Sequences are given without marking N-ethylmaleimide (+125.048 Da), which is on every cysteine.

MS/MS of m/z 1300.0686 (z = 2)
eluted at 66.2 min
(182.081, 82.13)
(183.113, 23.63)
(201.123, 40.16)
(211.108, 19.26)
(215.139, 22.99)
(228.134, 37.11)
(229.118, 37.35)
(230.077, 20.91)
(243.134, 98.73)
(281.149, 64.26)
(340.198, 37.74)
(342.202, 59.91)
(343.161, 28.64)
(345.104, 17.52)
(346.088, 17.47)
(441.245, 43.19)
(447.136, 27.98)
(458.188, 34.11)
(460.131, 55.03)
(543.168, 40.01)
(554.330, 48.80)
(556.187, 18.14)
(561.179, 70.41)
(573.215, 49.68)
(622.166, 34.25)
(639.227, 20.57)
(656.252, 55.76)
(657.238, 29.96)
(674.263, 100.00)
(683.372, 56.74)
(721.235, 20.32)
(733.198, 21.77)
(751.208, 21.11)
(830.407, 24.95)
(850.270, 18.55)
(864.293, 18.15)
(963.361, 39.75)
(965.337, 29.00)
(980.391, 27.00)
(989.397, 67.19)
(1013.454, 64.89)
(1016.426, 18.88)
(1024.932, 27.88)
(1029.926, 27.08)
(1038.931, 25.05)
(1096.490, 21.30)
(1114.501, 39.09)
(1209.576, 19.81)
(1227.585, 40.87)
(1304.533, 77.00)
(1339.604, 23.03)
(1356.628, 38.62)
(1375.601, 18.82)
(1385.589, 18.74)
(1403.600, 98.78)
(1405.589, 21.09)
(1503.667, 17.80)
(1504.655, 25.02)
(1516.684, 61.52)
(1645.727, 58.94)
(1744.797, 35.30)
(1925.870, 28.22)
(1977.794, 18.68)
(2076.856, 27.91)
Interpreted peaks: 674.263 (b(6)); 243.134 (internal LE); 182.081 (y(1)); 989.397 (b(16)^2+); 1013.454 (b(8)); 281.149 (y(2)); 342.202 (internal VIE); 683.372 (internal PK[+114.0429]TLE); 656.252 (b(6)-H2O); 460.131 (internal NDDD); 573.215 (b(5)); 554.330 (internal PK[+114.0429]TL); 441.245 (internal TPK[+114.0429]); 1227.585 (b(10)); 201.123 (internal EV-CO); 1114.501 (b(9)); 1356.628 (b(11)); 340.198 (internal PK[+114.0429]); 229.118 (internal EV); 228.134 (b(2)); 458.188 (b(4)); 657.238 (b(6)-NH3); 343.161 (b(3)); 1925.870 (y(15)); 447.136 (internal DDDT); 2076.856 (b(17)); 1029.926 (b(17)-H2O^2+); 980.391 (b(16)-H2O^2+); 1038.931 (b(17)^2+); 830.407 (internal PK[+114.0429]TLEM[+15.9949]); 1339.604 (b(11)-NH3); 215.139 (internal TL); 1096.490 (b(9)-H2O); 230.077 (internal ND); 1209.576 (b(10)-H2O); 211.108 (b(2)-NH3); 1977.794 (b(16)); 556.187 (b(5)-NH3); 1503.667 (b(12)); 345.104 (internal NDD); 346.088 (internal DDD)
Peptide call: INDDDTPK[+114.0429]TLEM[+15.9949]EDDDVIEVY
Reliability: 99%
Monoisotopic mass: 2598.1167 Da | Error: +2.3 ppm | Explained intensity: 66% | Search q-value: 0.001 | Order not fixed by the main ion series: I1-N2, P7-K8, E13-D16, I18-E19

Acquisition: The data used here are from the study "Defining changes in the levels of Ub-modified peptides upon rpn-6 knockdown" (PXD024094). Sample species: Caenorhabditis elegans. The sample was digested using trypsin. For these measurements the instrument was Q Exactive HF and fragmentation was done by HCD.